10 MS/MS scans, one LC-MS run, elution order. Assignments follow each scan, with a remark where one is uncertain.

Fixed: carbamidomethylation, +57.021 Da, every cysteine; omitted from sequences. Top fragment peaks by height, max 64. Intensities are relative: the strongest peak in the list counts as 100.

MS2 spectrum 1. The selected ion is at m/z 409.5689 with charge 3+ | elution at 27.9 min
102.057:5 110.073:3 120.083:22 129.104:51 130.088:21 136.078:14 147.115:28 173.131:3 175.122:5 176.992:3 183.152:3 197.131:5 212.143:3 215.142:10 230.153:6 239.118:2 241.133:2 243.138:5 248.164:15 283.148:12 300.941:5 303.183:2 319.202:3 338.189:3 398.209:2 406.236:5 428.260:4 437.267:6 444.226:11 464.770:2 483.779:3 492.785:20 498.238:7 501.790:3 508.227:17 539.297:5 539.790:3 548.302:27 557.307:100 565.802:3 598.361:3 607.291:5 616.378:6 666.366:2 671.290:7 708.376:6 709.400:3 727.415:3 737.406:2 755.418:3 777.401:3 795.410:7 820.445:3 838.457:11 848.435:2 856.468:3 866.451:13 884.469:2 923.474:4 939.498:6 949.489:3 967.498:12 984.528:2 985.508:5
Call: IEE(-18.01)TRPLSATK - toss-up, 55% / IEET(-18.01)RPLSATK - long shot, 35%
The peaks do not settle the modification site.
From protein: Small ribosomal subunit protein uS17 (rpsQ, A0A1D2KD04)
Neutral mass: 1225.685 Da
Interpreted peaks for the first candidate:
102.057 5 immonium E
110.073 3 unknown
120.083 22 unknown
129.104 51 y1-H2O
130.088 21 y1-NH3
136.078 14 unknown
147.115 28 y1
173.131 3 unknown
175.122 5 unknown
176.992 3 unknown
183.152 3 unknown
197.131 5 unknown
212.143 3 unknown
215.142 10 a2
230.153 6 y2-H2O
239.118 2 unknown
241.133 2 unknown
243.138 5 b2
248.164 15 y2
283.148 12 unknown
300.941 5 unknown
303.183 2 unknown
319.202 3 y3
338.189 3 unknown
398.209 2 unknown
406.236 5 y4
428.260 4 y8-H2O++
437.267 6 y8++
444.226 11 unknown
464.770 2 unknown
483.779 3 y9-H2O++
492.785 20 y9++
498.238 7 internal EE(-18.01)TR
501.790 3 unknown
508.227 17 unknown
539.297 5 unknown
539.790 3 unknown
548.302 27 y10-H2O++
557.307 100 y10++
565.802 3 unknown
598.361 3 y6-H2O
607.291 5 unknown
616.378 6 y6
666.366 2 unknown
671.290 7 unknown
708.376 6 b6
709.400 3 unknown
727.415 3 unknown
737.406 2 unknown
755.418 3 unknown
777.401 3 unknown
795.410 7 unknown
820.445 3 unknown
838.457 11 unknown
848.435 2 unknown
856.468 3 unknown
866.451 13 unknown
884.469 2 unknown
923.474 4 unknown
939.498 6 unknown
949.489 3 unknown
967.498 12 unknown
984.528 2 unknown
985.508 5 unknown

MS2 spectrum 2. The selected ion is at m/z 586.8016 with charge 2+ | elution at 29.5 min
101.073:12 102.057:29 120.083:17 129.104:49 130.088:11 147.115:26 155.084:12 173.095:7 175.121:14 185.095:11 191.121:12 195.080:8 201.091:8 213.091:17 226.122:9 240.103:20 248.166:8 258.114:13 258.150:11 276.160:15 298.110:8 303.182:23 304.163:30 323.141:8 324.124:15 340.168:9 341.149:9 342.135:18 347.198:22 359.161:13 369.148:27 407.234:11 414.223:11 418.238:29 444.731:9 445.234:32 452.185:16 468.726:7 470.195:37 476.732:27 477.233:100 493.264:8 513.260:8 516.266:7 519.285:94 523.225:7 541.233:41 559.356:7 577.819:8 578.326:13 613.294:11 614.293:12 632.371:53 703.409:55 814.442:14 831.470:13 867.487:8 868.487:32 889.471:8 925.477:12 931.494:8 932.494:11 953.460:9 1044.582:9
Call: ET(-18.01)EQAITAAEK - toss-up, 50% / E(-18.01)TEQAITAAEK - long shot, 30% / ETE(-18.01)QAITAAEK - long shot, 5%
The peaks do not settle the modification site.
Neutral mass: 1171.589 Da
Interpreted peaks for the first candidate:
101.073 12 immonium Q
102.057 29 a1
120.083 17 unknown
129.104 49 y1-H2O
130.088 11 y1-NH3
147.115 26 y1
155.084 12 internal TA-H2O
173.095 7 internal TA
175.121 14 unknown
185.095 11 a2
191.121 12 unknown
195.080 8 b2-H2O
201.091 8 internal AE
213.091 17 b2
226.122 9 unknown
240.103 20 internal EQ-H2O
248.166 8 unknown
258.114 13 internal EQ
258.150 11 y2-H2O
276.160 15 y2
298.110 8 unknown
303.182 23 unknown
304.163 30 unknown
323.141 8 internal T(-18.01)EQ-H2O
324.124 15 b3-H2O
340.168 9 unknown
341.149 9 internal T(-18.01)EQ
342.135 18 b3
347.198 22 y3
359.161 13 unknown
369.148 27 unknown
407.234 11 y8-H2O++
414.223 11 unknown
418.238 29 y4
444.731 9 unknown
445.234 32 unknown
452.185 16 b4-H2O
468.726 7 unknown
470.195 37 b4
476.732 27 unknown
477.233 100 unknown
493.264 8 unknown
513.260 8 unknown
516.266 7 unknown
519.285 94 y5
523.225 7 b5-H2O
541.233 41 b5
559.356 7 unknown
577.819 8 unknown
578.326 13 unknown
613.294 11 unknown
614.293 12 unknown
632.371 53 y6
703.409 55 y7
814.442 14 y8-NH3
831.470 13 y8
867.487 8 unknown
868.487 32 unknown
889.471 8 unknown
925.477 12 unknown
931.494 8 unknown
932.494 11 unknown
953.460 9 unknown
1044.582 9 unknown

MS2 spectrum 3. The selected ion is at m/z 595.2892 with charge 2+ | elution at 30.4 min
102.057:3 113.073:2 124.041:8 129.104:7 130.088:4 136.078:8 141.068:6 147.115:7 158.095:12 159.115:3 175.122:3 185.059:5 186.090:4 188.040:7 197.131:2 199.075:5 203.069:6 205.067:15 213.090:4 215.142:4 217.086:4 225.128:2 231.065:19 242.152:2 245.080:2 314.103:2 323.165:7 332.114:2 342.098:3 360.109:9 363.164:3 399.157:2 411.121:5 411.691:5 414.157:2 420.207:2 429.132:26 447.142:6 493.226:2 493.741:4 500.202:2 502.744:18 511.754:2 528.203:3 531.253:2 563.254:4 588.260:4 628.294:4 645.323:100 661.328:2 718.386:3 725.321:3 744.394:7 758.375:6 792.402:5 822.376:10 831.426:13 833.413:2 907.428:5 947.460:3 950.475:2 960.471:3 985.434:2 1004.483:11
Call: NAPDSQD(-18.01)GYIK - long shot, 25% / NAPDS(-18.01)QDGYIK - long shot, 15% / another sequence or form - toss-up, 60%
The peaks do not settle the modification site.
Neutral mass: 1188.564 Da
Interpreted peaks for the first candidate:
102.057 3 unknown
113.073 2 unknown
124.041 8 unknown
129.104 7 y1-H2O
130.088 4 y1-NH3
136.078 8 immonium Y
141.068 6 unknown
147.115 7 y1
158.095 12 a2
159.115 3 unknown
175.122 3 unknown
185.059 5 unknown
186.090 4 b2
188.040 7 unknown
197.131 2 unknown
199.075 5 unknown
203.069 6 unknown
205.067 15 unknown
213.090 4 unknown
215.142 4 unknown
217.086 4 unknown
225.128 2 unknown
231.065 19 unknown
242.152 2 unknown
245.080 2 unknown
314.103 2 unknown
323.165 7 unknown
332.114 2 unknown
342.098 3 unknown
360.109 9 unknown
363.164 3 unknown
399.157 2 unknown
411.121 5 unknown
411.691 5 unknown
414.157 2 unknown
420.207 2 unknown
429.132 26 unknown
447.142 6 unknown
493.226 2 unknown
493.741 4 y9-H2O++
500.202 2 unknown
502.744 18 y9++
511.754 2 unknown
528.203 3 unknown
531.253 2 unknown
563.254 4 unknown
588.260 4 unknown
628.294 4 unknown
645.323 100 unknown
661.328 2 unknown
718.386 3 unknown
725.321 3 unknown
744.394 7 unknown
758.375 6 unknown
792.402 5 y7
822.376 10 unknown
831.426 13 unknown
833.413 2 unknown
907.428 5 y8
947.460 3 unknown
950.475 2 unknown
960.471 3 unknown
985.434 2 unknown
1004.483 11 y9

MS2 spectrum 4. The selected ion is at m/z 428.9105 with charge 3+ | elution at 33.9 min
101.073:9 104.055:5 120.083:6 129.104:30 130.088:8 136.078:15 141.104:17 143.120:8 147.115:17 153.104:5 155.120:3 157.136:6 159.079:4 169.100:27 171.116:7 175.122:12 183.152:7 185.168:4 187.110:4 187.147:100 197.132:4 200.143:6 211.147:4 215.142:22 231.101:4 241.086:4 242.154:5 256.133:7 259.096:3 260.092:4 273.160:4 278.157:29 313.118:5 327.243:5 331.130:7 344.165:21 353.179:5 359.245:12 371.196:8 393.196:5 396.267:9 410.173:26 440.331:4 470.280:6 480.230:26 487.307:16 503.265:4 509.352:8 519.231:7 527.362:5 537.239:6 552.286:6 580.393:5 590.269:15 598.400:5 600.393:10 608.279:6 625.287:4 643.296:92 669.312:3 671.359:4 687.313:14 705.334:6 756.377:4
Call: none found
Neutral mass: 1283.710 Da

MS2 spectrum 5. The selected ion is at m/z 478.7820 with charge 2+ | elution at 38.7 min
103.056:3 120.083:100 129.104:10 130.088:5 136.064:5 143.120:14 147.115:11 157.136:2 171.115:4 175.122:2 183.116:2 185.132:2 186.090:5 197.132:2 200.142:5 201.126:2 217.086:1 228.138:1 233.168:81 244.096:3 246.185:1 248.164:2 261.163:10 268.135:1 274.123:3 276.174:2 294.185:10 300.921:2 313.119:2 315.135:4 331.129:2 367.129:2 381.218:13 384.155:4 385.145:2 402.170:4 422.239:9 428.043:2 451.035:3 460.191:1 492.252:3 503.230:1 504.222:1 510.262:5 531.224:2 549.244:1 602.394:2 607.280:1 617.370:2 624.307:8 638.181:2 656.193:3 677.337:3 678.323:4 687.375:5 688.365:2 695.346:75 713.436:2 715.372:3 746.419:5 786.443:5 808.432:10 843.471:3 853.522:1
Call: GLVS(-18.01)EIQTK - long shot, 20% / GLVSE(-18.01)IQTK - long shot, 15% / another sequence or form - likely, 65%
The peaks do not settle the modification site.
Neutral mass: 955.549 Da
Interpreted peaks for the first candidate:
103.056 3 unknown
120.083 100 unknown
129.104 10 y1-H2O
130.088 5 y1-NH3
136.064 5 unknown
143.120 14 a2
147.115 11 y1
157.136 2 unknown
171.115 4 b2
175.122 2 unknown
183.116 2 unknown
185.132 2 unknown
186.090 5 unknown
197.132 2 unknown
200.142 5 unknown
201.126 2 unknown
217.086 1 unknown
228.138 1 unknown
233.168 81 unknown
244.096 3 unknown
246.185 1 unknown
248.164 2 y2
261.163 10 unknown
268.135 1 unknown
274.123 3 unknown
276.174 2 unknown
294.185 10 unknown
300.921 2 unknown
313.119 2 unknown
315.135 4 unknown
331.129 2 unknown
367.129 2 unknown
381.218 13 unknown
384.155 4 unknown
385.145 2 unknown
402.170 4 unknown
422.239 9 unknown
428.043 2 unknown
451.035 3 unknown
460.191 1 unknown
492.252 3 unknown
503.230 1 unknown
504.222 1 unknown
510.262 5 unknown
531.224 2 unknown
549.244 1 unknown
602.394 2 unknown
607.280 1 unknown
617.370 2 unknown
624.307 8 unknown
638.181 2 unknown
656.193 3 unknown
677.337 3 unknown
678.323 4 unknown
687.375 5 y6
688.365 2 unknown
695.346 75 unknown
713.436 2 unknown
715.372 3 unknown
746.419 5 unknown
786.443 5 y7
808.432 10 unknown
843.471 3 unknown
853.522 1 unknown

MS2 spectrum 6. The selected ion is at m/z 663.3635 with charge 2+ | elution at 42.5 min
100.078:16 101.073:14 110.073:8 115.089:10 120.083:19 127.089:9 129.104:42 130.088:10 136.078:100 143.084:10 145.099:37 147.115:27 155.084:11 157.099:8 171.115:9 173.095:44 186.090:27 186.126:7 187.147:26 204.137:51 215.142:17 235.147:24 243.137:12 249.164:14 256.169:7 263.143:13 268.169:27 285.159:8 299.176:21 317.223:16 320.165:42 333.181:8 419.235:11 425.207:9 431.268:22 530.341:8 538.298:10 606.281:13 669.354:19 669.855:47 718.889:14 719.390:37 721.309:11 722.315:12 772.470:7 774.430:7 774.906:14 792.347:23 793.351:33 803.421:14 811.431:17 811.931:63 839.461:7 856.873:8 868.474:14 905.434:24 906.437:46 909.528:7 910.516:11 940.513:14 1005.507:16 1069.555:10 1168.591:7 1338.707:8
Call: AALETTTVIYDK isolated at M+1 - very likely, 90%
Calculated monoisotopic mass: 1323.6922 Da
Neutral mass: 1324.712 Da (M+1 peak)
Interpreted peaks:
100.078 16 unknown
101.073 14 unknown
110.073 8 unknown
115.089 10 a2
120.083 19 unknown
127.089 9 unknown
129.104 42 y1-H2O
130.088 10 y1-NH3
136.078 100 immonium Y
143.084 10 b2
145.099 37 unknown
147.115 27 y1
155.084 11 unknown
157.099 8 unknown
171.115 9 unknown
173.095 44 unknown
186.090 27 unknown
186.126 7 unknown
187.147 26 unknown
204.137 51 unknown
215.142 17 unknown
235.147 24 unknown
243.137 12 unknown
249.164 14 unknown
256.169 7 b3
263.143 13 unknown
268.169 27 unknown
285.159 8 unknown
299.176 21 unknown
317.223 16 unknown
320.165 42 unknown
333.181 8 unknown
419.235 11 unknown
425.207 9 y3
431.268 22 unknown
530.341 8 unknown
538.298 10 y4
606.281 13 unknown
669.354 19 unknown
669.855 47 unknown
718.889 14 unknown
719.390 37 unknown
721.309 11 unknown
722.315 12 unknown
772.470 7 unknown
774.430 7 unknown
774.906 14 unknown
792.347 23 unknown
793.351 33 unknown
803.421 14 unknown
811.431 17 unknown
811.931 63 unknown
839.461 7 y7
856.873 8 unknown
868.474 14 unknown
905.434 24 unknown
906.437 46 unknown
909.528 7 unknown
910.516 11 unknown
940.513 14 y8
1005.507 16 unknown
1069.555 10 y9
1168.591 7 unknown
1338.707 8 unknown

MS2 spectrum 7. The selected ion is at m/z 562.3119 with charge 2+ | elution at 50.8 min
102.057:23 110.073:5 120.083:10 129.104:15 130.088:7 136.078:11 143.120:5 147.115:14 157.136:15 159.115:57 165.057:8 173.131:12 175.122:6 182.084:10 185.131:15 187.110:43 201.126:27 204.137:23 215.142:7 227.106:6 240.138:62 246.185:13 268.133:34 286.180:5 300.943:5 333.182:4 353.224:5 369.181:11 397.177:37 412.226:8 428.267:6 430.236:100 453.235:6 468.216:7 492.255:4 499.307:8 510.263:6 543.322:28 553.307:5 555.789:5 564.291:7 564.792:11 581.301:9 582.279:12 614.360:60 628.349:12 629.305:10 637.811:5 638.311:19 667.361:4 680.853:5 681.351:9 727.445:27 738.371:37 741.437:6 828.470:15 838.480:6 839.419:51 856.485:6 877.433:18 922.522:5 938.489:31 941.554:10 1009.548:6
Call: D(-18.01)GLEIALPEGK - very likely, 85% / another sequence or form - long shot, 15%
Calculated monoisotopic mass: 1122.5921 Da
Error: +15.3 ppm
Neutral mass: 1122.609 Da
Interpreted peaks:
102.057 23 immonium E
110.073 5 unknown
120.083 10 unknown
129.104 15 y1-H2O
130.088 7 y1-NH3
136.078 11 unknown
143.120 5 unknown
147.115 14 y1
157.136 15 internal IA-CO
159.115 57 unknown
165.057 8 unknown
173.131 12 unknown
175.122 6 unknown
182.084 10 unknown
185.131 15 internal IA
187.110 43 y2-NH3
201.126 27 unknown
204.137 23 y2
215.142 7 unknown
227.106 6 internal PE
240.138 62 a3
246.185 13 unknown
268.133 34 b3
286.180 5 unknown
300.943 5 unknown
333.182 4 y3
353.224 5 unknown
369.181 11 a4
397.177 37 b4
412.226 8 y4-H2O
428.267 6 unknown
430.236 100 y4
453.235 6 unknown
468.216 7 unknown
492.255 4 b5-H2O
499.307 8 unknown
510.263 6 b5
543.322 28 y5
553.307 5 precursor-H2O++
555.789 5 unknown
564.291 7 unknown
564.792 11 unknown
581.301 9 b6
582.279 12 unknown
614.360 60 y6
628.349 12 unknown
629.305 10 unknown
637.811 5 unknown
638.311 19 unknown
667.361 4 unknown
680.853 5 unknown
681.351 9 unknown
727.445 27 y7
738.371 37 unknown
741.437 6 unknown
828.470 15 unknown
838.480 6 y8-H2O
839.419 51 unknown
856.485 6 y8
877.433 18 unknown
922.522 5 unknown
938.489 31 unknown
941.554 10 unknown
1009.548 6 unknown

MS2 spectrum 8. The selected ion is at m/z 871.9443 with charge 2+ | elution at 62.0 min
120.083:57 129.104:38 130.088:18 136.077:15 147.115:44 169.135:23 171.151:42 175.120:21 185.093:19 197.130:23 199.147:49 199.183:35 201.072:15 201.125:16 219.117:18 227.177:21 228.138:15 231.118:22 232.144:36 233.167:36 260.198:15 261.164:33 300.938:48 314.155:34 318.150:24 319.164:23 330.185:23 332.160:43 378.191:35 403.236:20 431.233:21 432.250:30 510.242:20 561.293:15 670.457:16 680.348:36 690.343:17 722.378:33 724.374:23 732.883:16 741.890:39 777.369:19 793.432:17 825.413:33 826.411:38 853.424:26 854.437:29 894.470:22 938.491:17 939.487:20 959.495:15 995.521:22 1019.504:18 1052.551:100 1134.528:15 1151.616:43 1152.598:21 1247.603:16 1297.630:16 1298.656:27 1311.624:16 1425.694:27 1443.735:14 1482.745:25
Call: no confident match
Neutral mass: 1741.874 Da

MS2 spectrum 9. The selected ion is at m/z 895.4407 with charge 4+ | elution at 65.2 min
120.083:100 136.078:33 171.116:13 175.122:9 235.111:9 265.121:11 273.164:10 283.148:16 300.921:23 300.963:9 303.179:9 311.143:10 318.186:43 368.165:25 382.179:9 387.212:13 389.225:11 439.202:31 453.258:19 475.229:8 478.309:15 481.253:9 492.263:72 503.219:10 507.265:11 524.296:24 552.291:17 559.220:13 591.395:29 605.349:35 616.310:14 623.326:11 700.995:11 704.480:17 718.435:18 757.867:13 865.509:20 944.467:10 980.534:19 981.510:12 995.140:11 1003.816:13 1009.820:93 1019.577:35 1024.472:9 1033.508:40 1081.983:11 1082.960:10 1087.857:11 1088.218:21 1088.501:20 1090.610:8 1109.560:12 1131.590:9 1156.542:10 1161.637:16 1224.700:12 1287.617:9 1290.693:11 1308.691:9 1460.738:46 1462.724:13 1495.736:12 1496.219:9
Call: LGFYAPTAGQEASQLATHFALEQEDFILPGYR with a calcium ion in place of two protons (+37.947 Da) (unlocalised) - toss-up, 40% / another sequence or form - toss-up, 60%
Neutral mass: 3577.734 Da
Interpreted peaks:
120.083 100 immonium F
136.078 33 immonium Y
171.116 13 b2
175.122 9 y1
235.111 9 internal YA
265.121 11 unknown
273.164 10 unknown
283.148 16 internal FY-CO
300.921 23 unknown
300.963 9 unknown
303.179 9 y5++
311.143 10 internal FY
318.186 43 b3
368.165 25 internal GFY
382.179 9 internal FYA
387.212 13 unknown
389.225 11 unknown
439.202 31 internal GFYA
453.258 19 a4
475.229 8 unknown
478.309 15 unknown
481.253 9 b4
492.263 72 y4
503.219 10 unknown
507.265 11 unknown
524.296 24 a5
552.291 17 b5
559.220 13 unknown
591.395 29 unknown
605.349 35 y5
616.310 14 unknown
623.326 11 unknown
700.995 11 unknown
704.480 17 unknown
718.435 18 y6
757.867 13 unknown
865.509 20 y7
944.467 10 unknown
980.534 19 y8
981.510 12 unknown
995.140 11 unknown
1003.816 13 unknown
1009.820 93 y27+++
1019.577 35 unknown
1024.472 9 unknown
1033.508 40 y28+++
1081.983 11 unknown
1082.960 10 unknown
1087.857 11 y29+++
1088.218 21 unknown
1088.501 20 unknown
1090.610 8 unknown
1109.560 12 unknown
1131.590 9 unknown
1156.542 10 unknown
1161.637 16 unknown
1224.700 12 unknown
1287.617 9 unknown
1290.693 11 unknown
1308.691 9 unknown
1460.738 46 unknown
1462.724 13 unknown
1495.736 12 unknown
1496.219 9 unknown

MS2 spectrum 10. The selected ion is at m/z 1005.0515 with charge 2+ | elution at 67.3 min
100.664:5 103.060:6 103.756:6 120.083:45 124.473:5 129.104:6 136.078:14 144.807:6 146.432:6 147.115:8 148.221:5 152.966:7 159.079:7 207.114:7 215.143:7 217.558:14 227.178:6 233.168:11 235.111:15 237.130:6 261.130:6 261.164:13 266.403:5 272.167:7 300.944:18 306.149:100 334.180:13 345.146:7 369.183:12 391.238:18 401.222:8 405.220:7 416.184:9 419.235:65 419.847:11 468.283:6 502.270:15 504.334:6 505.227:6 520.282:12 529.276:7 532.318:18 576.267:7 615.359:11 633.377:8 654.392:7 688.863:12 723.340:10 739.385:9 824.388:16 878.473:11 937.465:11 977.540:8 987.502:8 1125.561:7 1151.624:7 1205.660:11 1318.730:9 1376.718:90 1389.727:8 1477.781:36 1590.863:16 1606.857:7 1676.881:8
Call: SAFIITPQTLLTFADQDK - near certain, 99%
Calculated monoisotopic mass: 2008.0517 Da
Error: +18.3 ppm
From protein: Protein translocase subunit SecY (secY, A0A1D2JVC3)
Neutral mass: 2008.088 Da
Interpreted peaks:
100.664 5 unknown
103.060 6 unknown
103.756 6 unknown
120.083 45 immonium F
124.473 5 unknown
129.104 6 y1-H2O
136.078 14 unknown
144.807 6 unknown
146.432 6 unknown
147.115 8 y1
148.221 5 unknown
152.966 7 unknown
159.079 7 b2
207.114 7 unknown
215.143 7 internal IT
217.558 14 unknown
227.178 6 internal II
233.168 11 internal FI-CO
235.111 15 unknown
237.130 6 unknown
261.130 6 unknown
261.164 13 internal FI
266.403 5 unknown
272.167 7 unknown
300.944 18 unknown
306.149 100 b3
334.180 13 unknown
345.146 7 unknown
369.183 12 unknown
391.238 18 a4
401.222 8 b4-H2O
405.220 7 unknown
416.184 9 unknown
419.235 65 b4
419.847 11 unknown
468.283 6 unknown
502.270 15 unknown
504.334 6 unknown
505.227 6 y4
520.282 12 unknown
529.276 7 unknown
532.318 18 b5
576.267 7 y5
615.359 11 b6-H2O
633.377 8 b6
654.392 7 internal PQTLLT
688.863 12 y12++
723.340 10 y6
739.385 9 y13++
824.388 16 y7
878.473 11 unknown
937.465 11 y8
977.540 8 unknown
987.502 8 unknown
1125.561 7 unknown
1151.624 7 y10
1205.660 11 unknown
1318.730 9 unknown
1376.718 90 y12
1389.727 8 unknown
1477.781 36 y13
1590.863 16 y14
1606.857 7 unknown
1676.881 8 unknown

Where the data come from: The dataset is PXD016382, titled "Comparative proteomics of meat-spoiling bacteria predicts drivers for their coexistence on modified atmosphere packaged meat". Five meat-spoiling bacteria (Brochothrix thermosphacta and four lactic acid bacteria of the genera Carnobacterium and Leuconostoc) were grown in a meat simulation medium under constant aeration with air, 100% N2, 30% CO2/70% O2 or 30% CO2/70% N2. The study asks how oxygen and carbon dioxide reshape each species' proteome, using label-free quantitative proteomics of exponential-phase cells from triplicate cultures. Recorded for this sample: material: bacterial cells; medium: meat simulation medium; time: exponential growth phase. Digestion was done with trypsin. Acquisition details: instrument Q Exactive HF-X, fragmentation HCD.